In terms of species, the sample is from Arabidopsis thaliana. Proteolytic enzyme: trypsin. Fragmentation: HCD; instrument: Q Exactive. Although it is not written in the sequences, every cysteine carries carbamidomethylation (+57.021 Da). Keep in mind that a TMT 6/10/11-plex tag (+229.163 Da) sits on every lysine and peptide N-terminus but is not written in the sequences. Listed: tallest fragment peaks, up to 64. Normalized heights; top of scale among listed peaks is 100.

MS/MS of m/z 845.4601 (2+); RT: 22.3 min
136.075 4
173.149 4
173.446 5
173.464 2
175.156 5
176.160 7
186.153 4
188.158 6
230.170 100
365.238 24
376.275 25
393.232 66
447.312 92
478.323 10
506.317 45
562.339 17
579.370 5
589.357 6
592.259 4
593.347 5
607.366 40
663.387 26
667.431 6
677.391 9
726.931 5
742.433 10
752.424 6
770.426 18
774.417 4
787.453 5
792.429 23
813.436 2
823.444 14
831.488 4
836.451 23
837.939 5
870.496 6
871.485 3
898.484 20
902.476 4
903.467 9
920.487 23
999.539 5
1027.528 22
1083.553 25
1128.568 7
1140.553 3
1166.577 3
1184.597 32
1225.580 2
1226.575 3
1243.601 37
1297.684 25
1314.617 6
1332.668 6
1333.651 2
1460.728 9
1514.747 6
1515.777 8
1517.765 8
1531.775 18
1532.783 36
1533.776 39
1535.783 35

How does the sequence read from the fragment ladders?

The precursor at m/z 845.4601, charge 2+, has a neutral mass of 1688.906 Da.

From a start of water plus a proton (19.018), the y ions read from the C-terminal end:
y1 376.275: +357.257 = K(+229.16)
y2 447.312: +71.037 = A
y3 562.339: +115.027 = D
y4 663.387: +101.048 = T
y5 792.429: +129.042 = E
y6 920.487: +128.058 = Q
y7 1083.553: +163.066 = Y
y8 1184.597: +101.044 = T
y9 1297.684: +113.087 = L/I
From the last y ion up to MH+: 392.23 = Y with the terminal +229.16

b ladder, starting at 1.007 for a proton, read from the N-terminus:
b1 393.232: +392.225 = Y with the terminal +229.16
b2 506.317: +113.085 = L/I
b3 607.366: +101.049 = T
b4 770.426: +163.060 = Y
b5 898.484: +128.058 = Q
b6 1027.528: +129.044 = E
b7 1128.568: +101.040 = T
b8 1243.601: +115.033 = D
Between the last b ion and the whole peptide (MH+ - H2O): 428.30 = maybe A + K(+229.16); order not shown

It matches YLTYQETDAK, which is 1688.903 Da by calculation. Telling L from I takes more than these masses.

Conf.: near certain
Fragment ions: {"136.08": "Imm-Y", "230.17": "cleaved tag", "365.24": "a1", "376.28": "y1", "393.23": "b1", "447.31": "y2", "478.32": "a2", "506.32": "b2", "562.34": "y3", "579.37": "a3", "589.36": "b3-H2O", "607.37": "b3", "663.39": "y4", "742.43": "a4", "752.42": "b4-H2O", "770.43": "b4", "774.42": "y5-H2O", "792.43": "y5", "836.45": "precursor-H2O 2+", "870.50": "a5", "898.48": "b5", "902.48": "y6-H2O", "903.47": "y6-NH3", "920.49": "y6", "999.54": "a6", "1027.53": "b6", "1083.55": "y7", "1128.57": "b7", "1166.58": "y8-H2O", "1184.60": "y8", "1226.58": "b8-NH3", "1243.60": "b8", "1297.68": "y9"}